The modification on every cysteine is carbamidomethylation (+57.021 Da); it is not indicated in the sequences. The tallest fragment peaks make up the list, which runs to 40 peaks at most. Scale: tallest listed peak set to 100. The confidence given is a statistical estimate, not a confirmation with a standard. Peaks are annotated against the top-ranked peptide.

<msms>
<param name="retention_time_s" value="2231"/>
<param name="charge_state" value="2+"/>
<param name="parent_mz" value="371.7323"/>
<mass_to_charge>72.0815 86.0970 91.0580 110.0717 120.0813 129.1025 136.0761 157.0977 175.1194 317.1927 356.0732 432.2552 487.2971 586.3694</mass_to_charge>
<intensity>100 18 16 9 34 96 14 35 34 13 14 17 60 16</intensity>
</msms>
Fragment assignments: 72.0815 is imm(V), 86.0970 is imm(L/I), 129.1025 is a2, 157.0977 is b2, 175.1194 is y1, 317.1927 is y3, 487.2971 is y5, 586.3694 is y6
What it could be: {"GVVGIAAR": "98%"}
Calculated mass: 741.4497 Da

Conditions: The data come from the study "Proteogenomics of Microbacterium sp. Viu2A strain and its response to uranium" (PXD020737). Organism(s): Microbacterium sp. The sample: strain: Viu2A. The digest was prepared with trypsin. The spectra were recorded on Q Exactive HF.